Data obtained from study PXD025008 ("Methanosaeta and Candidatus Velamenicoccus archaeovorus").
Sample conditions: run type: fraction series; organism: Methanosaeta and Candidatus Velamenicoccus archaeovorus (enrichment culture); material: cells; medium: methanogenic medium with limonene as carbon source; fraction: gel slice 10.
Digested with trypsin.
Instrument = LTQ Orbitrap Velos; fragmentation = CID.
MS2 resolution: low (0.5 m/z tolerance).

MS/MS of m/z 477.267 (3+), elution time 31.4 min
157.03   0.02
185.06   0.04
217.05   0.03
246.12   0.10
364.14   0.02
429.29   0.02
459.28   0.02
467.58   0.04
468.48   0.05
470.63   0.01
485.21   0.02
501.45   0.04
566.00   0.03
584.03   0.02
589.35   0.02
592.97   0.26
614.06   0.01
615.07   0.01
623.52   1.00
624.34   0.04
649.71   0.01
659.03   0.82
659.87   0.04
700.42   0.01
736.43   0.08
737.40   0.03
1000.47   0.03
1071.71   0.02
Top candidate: IADETGIKQIDVK (0.99)
Modifications: none; Theoretical neutral mass: 1428.7824 Da; Matched intensity: 83%; Bonds covered: 6 of 12; Observed mass: 1428.779 Da; Stretches of unproven order: T5-I7, K8-D11, V12-K13
Peak labels: a2 at 157.03; b2 at 185.06; y2 at 246.12; b4 at 429.29; y9^2 at 501.45; y10^2 at 566.00; b11^2 at 592.97; y11^2 at 623.52; y12^2 at 659.03; b7 at 700.42